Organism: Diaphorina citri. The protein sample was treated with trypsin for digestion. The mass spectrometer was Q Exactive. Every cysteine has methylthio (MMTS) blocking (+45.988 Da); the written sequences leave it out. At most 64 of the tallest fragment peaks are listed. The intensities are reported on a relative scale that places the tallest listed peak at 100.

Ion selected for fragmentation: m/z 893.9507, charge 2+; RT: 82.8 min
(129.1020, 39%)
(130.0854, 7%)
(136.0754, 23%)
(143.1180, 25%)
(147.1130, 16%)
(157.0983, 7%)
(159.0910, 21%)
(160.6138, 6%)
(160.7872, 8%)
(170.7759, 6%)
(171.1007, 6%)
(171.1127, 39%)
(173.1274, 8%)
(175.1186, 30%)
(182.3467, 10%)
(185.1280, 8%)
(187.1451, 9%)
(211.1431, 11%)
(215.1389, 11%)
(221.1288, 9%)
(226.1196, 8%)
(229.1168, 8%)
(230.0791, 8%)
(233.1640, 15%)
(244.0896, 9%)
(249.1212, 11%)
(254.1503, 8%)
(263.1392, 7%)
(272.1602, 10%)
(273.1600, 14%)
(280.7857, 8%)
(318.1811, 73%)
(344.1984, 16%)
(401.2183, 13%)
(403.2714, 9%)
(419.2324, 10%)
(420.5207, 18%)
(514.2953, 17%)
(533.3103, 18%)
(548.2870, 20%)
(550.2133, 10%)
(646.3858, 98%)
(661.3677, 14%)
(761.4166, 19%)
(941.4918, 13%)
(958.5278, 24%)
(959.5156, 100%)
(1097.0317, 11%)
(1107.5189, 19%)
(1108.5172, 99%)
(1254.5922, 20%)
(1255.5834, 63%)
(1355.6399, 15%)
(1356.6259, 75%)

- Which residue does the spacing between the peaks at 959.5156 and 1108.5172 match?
  A difference of 149.0016 is observed; it matches cysteine (C) with methylthio (MMTS) blocking, residue mass 148.9969.

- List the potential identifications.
  LGFLTFCPTN[Deamidated]LGTTVR
Certainty: high, 99%

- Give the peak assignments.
  y_9 at 959.5156 | y_10 at 1108.5172 | y_6 at 646.3858 | y_12 at 1356.6259 | b_3 at 318.1811 | y_11 at 1255.5834 | b_2 at 171.1127 | y_1 at 175.1186 | a_2 at 143.1180 | b_11 at 1254.5922 | y_7 at 761.4166 | y_5 at 533.3103 | b_5-H2O at 514.2953 | b_6-H2O at 661.3677 | internal LT at 215.1389 | internal TF at 249.1212 | internal LGT at 272.1602 | internal GFLT at 419.2324 | internal TF-CO at 221.1288 | internal LT-CO at 187.1451 | internal N[Deamidated]L at 229.1168 | internal LGT-H2O at 254.1503

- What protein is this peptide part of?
  arginine kinase (LOC103508767, A0A3Q0J1H2), residues 295 to 310.

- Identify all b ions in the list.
  b2, b3 and b11.